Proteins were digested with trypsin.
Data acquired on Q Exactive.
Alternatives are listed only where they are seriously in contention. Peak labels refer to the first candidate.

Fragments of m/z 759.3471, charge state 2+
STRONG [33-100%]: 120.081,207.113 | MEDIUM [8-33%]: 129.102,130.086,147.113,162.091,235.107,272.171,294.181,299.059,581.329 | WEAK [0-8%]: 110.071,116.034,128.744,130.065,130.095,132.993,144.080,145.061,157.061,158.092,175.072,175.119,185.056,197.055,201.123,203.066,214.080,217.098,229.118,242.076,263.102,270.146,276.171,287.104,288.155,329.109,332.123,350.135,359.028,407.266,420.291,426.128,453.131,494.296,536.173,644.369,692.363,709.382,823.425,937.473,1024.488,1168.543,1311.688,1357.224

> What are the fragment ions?
147.113,y1
294.181,y2
407.266,y3
494.296,y4
581.329,y5
709.382,y6
823.425,y7
937.473,y8
235.107,b2
350.135,b3
129.102,y1-H2O
130.086,y1-NH3
276.171,y2-H2O
692.363,y6-NH3
217.098,b2-H2O
332.123,b3-H2O
207.113,a2
145.061,internal SG
157.061,internal SS-H2O
175.072,internal SS
185.056,internal DS-H2O
201.123,internal SL
203.066,internal DS
263.102,internal FD
270.146,internal SSL-H2O
288.155,internal SSL
120.081,immonium F

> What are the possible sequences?
* SFDSGSNNQSSLFK	99%

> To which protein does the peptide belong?
Preprotein translocase subunit Tim44 (BG04_4664, A0A0B6AGK7), residues 42 to 55.

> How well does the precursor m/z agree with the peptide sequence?
m/z (calc) = 759.3470; error = +0.2 ppm.

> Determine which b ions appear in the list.
b2 and b3.